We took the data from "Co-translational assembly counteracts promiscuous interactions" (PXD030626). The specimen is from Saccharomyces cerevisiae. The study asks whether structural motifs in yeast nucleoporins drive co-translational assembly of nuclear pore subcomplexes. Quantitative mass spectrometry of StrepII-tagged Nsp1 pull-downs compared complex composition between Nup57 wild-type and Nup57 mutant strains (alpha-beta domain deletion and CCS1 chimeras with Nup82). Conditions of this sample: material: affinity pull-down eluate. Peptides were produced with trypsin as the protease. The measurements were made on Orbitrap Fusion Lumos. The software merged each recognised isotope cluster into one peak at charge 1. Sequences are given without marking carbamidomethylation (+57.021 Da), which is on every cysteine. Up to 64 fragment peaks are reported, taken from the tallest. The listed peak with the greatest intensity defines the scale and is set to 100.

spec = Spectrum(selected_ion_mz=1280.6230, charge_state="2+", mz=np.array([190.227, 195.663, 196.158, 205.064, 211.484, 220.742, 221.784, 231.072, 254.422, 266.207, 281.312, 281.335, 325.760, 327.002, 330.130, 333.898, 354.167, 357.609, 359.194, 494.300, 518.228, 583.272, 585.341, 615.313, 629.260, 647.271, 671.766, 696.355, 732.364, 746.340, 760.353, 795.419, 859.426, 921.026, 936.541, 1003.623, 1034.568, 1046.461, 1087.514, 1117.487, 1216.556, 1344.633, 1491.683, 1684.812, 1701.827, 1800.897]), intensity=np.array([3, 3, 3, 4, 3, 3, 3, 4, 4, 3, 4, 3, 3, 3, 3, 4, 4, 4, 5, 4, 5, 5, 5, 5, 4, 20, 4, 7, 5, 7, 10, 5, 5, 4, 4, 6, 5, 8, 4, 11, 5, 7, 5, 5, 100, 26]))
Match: IGM(ox)AEEIVPLFQVAW(ox)NDAANPDK (0.65)
Measured neutral mass: 2559.231 Da
Marked peaks: 1701.827 (y15), 1800.897 (y16), 647.271 (b6), 1117.487 (y10), 760.353 (b7), 1046.461 (y9), 1344.633 (y12), 696.355 (b7-CH4SO), 746.340 (y13++), 359.194 (y3), 583.272 (b6-CH4SO), 859.426 (b8), 1216.556 (y11), 1491.683 (y13), 585.341 (int PLFQV), 518.228 (b5), 615.313 (y6), 732.364 (a7), 1684.812 (y15-NH3), 629.260 (b6-H2O), 205.064 (int GM(ox)), 330.130 (int AEE)